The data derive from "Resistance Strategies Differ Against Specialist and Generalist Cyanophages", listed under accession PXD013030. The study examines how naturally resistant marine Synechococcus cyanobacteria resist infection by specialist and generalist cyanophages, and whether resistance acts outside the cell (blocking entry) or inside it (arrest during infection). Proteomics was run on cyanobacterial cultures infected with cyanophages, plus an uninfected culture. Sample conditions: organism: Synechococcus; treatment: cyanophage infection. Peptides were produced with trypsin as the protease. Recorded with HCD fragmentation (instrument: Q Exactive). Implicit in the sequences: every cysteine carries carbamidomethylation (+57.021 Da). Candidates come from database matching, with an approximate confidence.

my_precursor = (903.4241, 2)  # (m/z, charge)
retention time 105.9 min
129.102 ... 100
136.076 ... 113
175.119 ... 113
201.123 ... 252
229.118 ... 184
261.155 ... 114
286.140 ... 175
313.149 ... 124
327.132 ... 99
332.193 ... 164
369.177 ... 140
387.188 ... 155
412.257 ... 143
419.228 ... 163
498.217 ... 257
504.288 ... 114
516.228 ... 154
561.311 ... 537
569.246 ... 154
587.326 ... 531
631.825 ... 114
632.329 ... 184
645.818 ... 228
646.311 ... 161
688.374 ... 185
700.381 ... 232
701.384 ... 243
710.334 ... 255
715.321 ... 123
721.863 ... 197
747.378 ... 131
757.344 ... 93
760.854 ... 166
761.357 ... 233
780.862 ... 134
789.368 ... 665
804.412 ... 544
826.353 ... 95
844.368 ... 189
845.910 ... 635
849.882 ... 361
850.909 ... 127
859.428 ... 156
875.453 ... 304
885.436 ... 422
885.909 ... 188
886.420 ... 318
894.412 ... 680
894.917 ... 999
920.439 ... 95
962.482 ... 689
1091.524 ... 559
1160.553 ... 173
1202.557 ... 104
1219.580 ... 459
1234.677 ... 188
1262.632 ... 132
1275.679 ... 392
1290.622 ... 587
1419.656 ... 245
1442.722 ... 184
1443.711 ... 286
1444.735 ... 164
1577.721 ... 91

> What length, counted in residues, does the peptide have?
The peptide is 17 residues long.

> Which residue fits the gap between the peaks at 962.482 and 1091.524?
With a residue mass of 129.043, glutamate (E) matches the gap of 129.042.

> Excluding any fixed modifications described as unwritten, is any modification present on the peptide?
No reportable modification.

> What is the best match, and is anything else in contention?
DLGTEAQESAGWGSNRK (secure)

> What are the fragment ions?
y_1-H2O 129.10, a_2 201.12, b_2 229.12, b_3 286.14, b_4-H2O 369.18, b_4 387.19, b_5-H2O 498.22, y_4 504.29, b_5 516.23, y_5 561.31, b_6-H2O 569.25, y_12(2+) 645.82, y_13(2+) 710.33, b_7 715.32, y_6 747.38, y_14(2+) 760.85, y_14(2+) M+1 761.36, y_15-NH3(2+) 780.86, y_15(2+) 789.37, y_7 804.41, b_8-H2O 826.35, b_8 844.37, y_16(2+) 845.91, y_8 875.45, parent-H2O(2+) 894.41, parent-NH3(2+) 894.92, y_9 962.48, y_10 1091.52, y_11-NH3 1202.56, y_11 1219.58, y_12 1290.62, y_13 1419.66, y_15 1577.72

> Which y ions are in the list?
y4, y5, y6, y7, y8, y9, y10, y11, y12, y13, y14, y15 and y16.

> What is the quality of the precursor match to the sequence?
The error is -0.2 ppm relative to the theoretical m/z of 903.4243.

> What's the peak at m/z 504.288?
The peak at m/z 504.288 is assigned to y_4, which represents the last 4 residues (SNRK), charge 1+.